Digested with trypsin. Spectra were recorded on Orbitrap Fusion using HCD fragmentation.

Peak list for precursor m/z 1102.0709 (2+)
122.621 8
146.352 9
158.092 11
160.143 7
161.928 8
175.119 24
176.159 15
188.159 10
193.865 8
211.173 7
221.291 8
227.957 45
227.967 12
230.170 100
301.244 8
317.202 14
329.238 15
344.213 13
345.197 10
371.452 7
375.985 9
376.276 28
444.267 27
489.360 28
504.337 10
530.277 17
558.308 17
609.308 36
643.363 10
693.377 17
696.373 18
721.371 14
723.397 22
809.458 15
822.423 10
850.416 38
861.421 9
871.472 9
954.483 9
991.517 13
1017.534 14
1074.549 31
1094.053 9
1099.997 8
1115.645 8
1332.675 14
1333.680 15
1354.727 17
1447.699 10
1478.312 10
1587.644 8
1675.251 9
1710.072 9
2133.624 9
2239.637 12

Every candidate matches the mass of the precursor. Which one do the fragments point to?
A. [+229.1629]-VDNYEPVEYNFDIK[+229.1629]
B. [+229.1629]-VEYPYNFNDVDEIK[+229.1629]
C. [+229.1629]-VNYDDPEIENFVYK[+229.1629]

Choice A ([+229.1629]-VDNYEPVEYNFDIK[+229.1629]).

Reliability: 0.99
Identified fragments:
| m/z | ion |
|---|---|
| 230.170 | whole tag |
| 301.244 | a1 |
| 329.238 | b1 |
| 376.276 | y1 |
| 444.267 | b2 |
| 489.360 | y2 |
| 558.308 | b3 |
| 693.377 | a4 |
| 721.371 | b4 |
| 822.423 | a5 |
| 850.416 | b5 |